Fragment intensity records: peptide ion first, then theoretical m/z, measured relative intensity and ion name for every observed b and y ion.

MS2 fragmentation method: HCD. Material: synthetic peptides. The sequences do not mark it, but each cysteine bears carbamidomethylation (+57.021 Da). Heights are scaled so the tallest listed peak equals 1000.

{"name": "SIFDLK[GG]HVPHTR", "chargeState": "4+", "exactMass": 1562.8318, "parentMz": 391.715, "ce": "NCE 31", "peak_mz": [175.119, 201.123, 207.116, 255.643, 276.167, 305.177, 367.881, 373.706, 406.223, 413.226, 430.231, 455.246, 494.775, 510.278, 551.317, 608.831, 609.347, 682.365, 746.406], "height": [60, 120, 30, 220, 60, 30, 30, 70, 30, 100, 30, 170, 120, 1000, 120, 180, 250, 30, 170], "label": ["y1", "b2", "y3 2+", "y4 2+", "y2", "y5 2+", "y8 3+", "y6 2+", "y9 3+", "y3", "b10 3+", "y10 3+", "y7 2+", "y4", "y8 2+", "y9 2+", "y5", "y10 2+", "y6"]}

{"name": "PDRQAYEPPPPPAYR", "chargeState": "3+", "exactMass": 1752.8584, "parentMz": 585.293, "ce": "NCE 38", "peak_mz": [175.119, 213.087, 249.127, 253.640, 284.646, 302.166, 338.182, 350.692, 366.177, 369.188, 399.219, 409.219, 430.698, 447.745, 479.225, 497.247, 506.272, 527.751, 568.284, 603.325, 700.378, 731.347, 797.430, 860.390, 894.483, 957.442, 1054.495], "height": [150, 30, 40, 30, 120, 240, 30, 290, 50, 110, 240, 10, 60, 70, 220, 70, 250, 40, 320, 680, 1000, 290, 480, 550, 180, 70, 10], "label": ["y1", "b2", "b4 2+", "y4 2+", "b5 2+", "y5 2+", "y2", "y6 2+", "b6 2+", "b3", "y7 2+", "y3", "b7 2+", "y8 2+", "b8 2+", "b4", "y4", "b9 2+", "b5", "y5", "y6", "b6", "y7", "b7", "y8", "b8", "b9"]}

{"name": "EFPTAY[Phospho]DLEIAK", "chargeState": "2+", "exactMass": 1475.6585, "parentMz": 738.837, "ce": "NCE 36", "peak_mz": [147.113, 218.150, 277.118, 331.234, 460.277, 552.255, 573.361, 600.781, 688.388, 931.417, 1002.454, 1103.502, 1200.555], "height": [1000, 750, 130, 480, 100, 100, 180, 590, 120, 400, 740, 620, 280], "label": ["y1", "y2", "b2", "y3", "y4", "y9 2+", "y5", "y10 2+", "y6", "y7", "y8", "y9", "y10"]}

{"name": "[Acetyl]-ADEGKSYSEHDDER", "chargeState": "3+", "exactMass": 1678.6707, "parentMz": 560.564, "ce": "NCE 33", "peak_mz": [175.119, 229.082, 304.162, 336.141, 358.124, 400.662, 415.146, 419.188, 444.178, 525.710, 534.215, 569.226, 630.273, 633.273, 661.784, 671.274, 688.766, 726.305, 783.819, 800.317, 887.349, 1050.412, 1137.444], "height": [330, 280, 1000, 300, 60, 40, 40, 200, 100, 60, 340, 300, 30, 80, 310, 310, 90, 70, 140, 100, 240, 90, 200], "label": ["y1", "b2", "y2", "y5 2+", "b3", "y6 2+", "b4", "y3", "y7 2+", "y8 2+", "y4", "y9 2+", "b6", "y10 2+", "y11 2+", "y5", "b12 2+", "y12 2+", "y13 2+", "y6", "y7", "y8", "y9"]}

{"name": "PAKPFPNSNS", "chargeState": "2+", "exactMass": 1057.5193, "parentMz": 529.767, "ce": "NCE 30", "peak_mz": [106.050, 169.097, 220.093, 297.192, 307.125, 319.687, 376.708, 420.224, 445.722, 477.246, 518.221, 541.313, 665.289, 752.409, 762.342, 839.441, 890.437, 961.474], "height": [380, 500, 370, 780, 90, 110, 170, 300, 90, 400, 1000, 860, 130, 260, 610, 380, 360, 370], "label": ["y1", "b2", "y2", "b3", "y3", "b6 2+", "b7 2+", "b8 2+", "y8 2+", "b9 2+", "y5", "b5", "y6", "b7", "y7", "b8", "y8", "y9"]}

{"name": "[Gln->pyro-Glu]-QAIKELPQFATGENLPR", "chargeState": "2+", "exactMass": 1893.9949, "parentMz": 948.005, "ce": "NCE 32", "peak_mz": [175.119, 272.172, 296.160, 385.256, 424.255, 499.299, 553.298, 615.317, 628.341, 666.382, 685.363, 786.410, 800.428, 857.448, 891.493, 1004.516, 1132.575, 1229.627, 1342.711, 1471.754], "height": [30, 100, 20, 20, 60, 70, 410, 30, 10, 270, 50, 80, 40, 120, 10, 100, 50, 1000, 170, 90], "label": ["y1", "y2", "b3", "y3", "b4", "y4", "b5", "y11 2+", "y5", "b6", "y6", "y7", "y14 2+", "y8", "b8", "y9", "y10", "y11", "y12", "y13"]}

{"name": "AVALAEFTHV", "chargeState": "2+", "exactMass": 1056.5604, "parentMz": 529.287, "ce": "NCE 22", "peak_mz": [171.113, 242.150, 255.145, 352.174, 355.234, 356.193, 408.716, 426.271, 444.235, 470.748, 493.769, 503.261, 555.314, 632.304, 702.382, 703.341, 816.425, 887.462], "height": [1000, 930, 100, 20, 340, 80, 70, 150, 320, 30, 50, 140, 40, 270, 10, 700, 280, 700], "label": ["b2", "b3", "y2", "y6 2+", "b4", "y3", "y7 2+", "b5", "y8 2+", "b9 2+", "y9 2+", "y4", "b6", "y5", "b7", "y6", "y7", "y8"]}

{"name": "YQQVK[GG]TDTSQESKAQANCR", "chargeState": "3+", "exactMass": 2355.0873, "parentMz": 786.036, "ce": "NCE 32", "peak_mz": [292.129, 335.150, 420.188, 424.214, 449.193, 467.730, 519.256, 520.230, 532.251, 639.796, 648.288, 690.320, 719.325, 747.834, 761.394, 798.358, 847.420, 919.427, 934.452, 968.961, 1032.990, 1063.495, 1191.553, 1278.586, 1379.633, 1494.660, 1595.708], "height": [720, 60, 380, 50, 150, 140, 100, 240, 60, 140, 330, 300, 730, 280, 50, 740, 210, 1000, 410, 690, 420, 280, 130, 120, 140, 90, 140], "label": ["b2", "y2", "b3", "y7 2+", "y3", "y8 2+", "b4", "y4", "y9 2+", "y11 2+", "y5", "y12 2+", "y6", "y13 2+", "b5", "y14 2+", "y7", "y15 2+", "y8", "y16 2+", "y17 2+", "y9", "y10", "y11", "y12", "y13", "y14"]}

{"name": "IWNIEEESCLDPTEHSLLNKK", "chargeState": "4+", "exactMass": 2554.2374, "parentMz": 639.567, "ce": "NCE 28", "peak_mz": [147.113, 275.208, 300.171, 389.251, 389.556, 414.214, 420.259, 484.780, 502.335, 518.936, 527.298, 535.304, 583.830, 641.344, 656.340, 697.886, 702.451, 777.901, 785.383, 821.417, 839.510, 885.938, 914.425, 950.459, 968.552, 1001.457, 1014.981, 1166.653, 1281.680], "height": [121, 30, 151, 45, 45, 303, 15, 15, 30, 76, 151, 76, 1000, 712, 151, 651, 61, 394, 167, 621, 61, 91, 91, 76, 30, 30, 45, 151, 30], "label": ["y1", "y2", "b2", "y3", "y10 3+", "b3", "y7 2+", "y8 2+", "y4", "y13 3+", "b4", "y9 2+", "y10 2+", "y11 2+", "b5", "y12 2+", "y6", "y13 2+", "b6", "y14 2+", "y7", "y15 2+", "b7", "y16 2+", "y8", "b8", "y17 2+", "y10", "y11"]}

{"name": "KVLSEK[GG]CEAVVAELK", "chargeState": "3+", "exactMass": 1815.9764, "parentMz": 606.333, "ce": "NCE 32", "peak_mz": [147.113, 228.171, 260.197, 341.255, 389.239, 428.287, 460.277, 544.774, 557.329, 559.345, 580.292, 629.827, 630.834, 658.413, 729.451, 738.872, 795.414, 799.467, 844.948, 858.493, 1018.524, 1088.541, 1159.578, 1260.662], "height": [320, 133, 560, 280, 200, 80, 653, 67, 240, 1000, 160, 120, 213, 813, 867, 173, 147, 147, 53, 627, 587, 80, 80, 67], "label": ["y1", "b2", "y2", "b3", "y3", "b4", "y4", "b8 2+", "b5", "y5", "b9 2+", "b10 2+", "y10 2+", "y6", "y7", "y12 2+", "y13 2+", "b6", "y14 2+", "y8", "y9", "b8", "b9", "y10"]}

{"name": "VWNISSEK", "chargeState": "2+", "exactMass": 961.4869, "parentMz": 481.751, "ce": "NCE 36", "peak_mz": [147.113, 276.155, 286.155, 363.187, 400.198, 432.217, 450.219, 563.304, 677.346, 863.426], "height": [260, 180, 290, 450, 70, 120, 1000, 360, 950, 320], "label": ["y1", "y2", "b2", "y3", "b3", "y7 2+", "y4", "y5", "y6", "y7"]}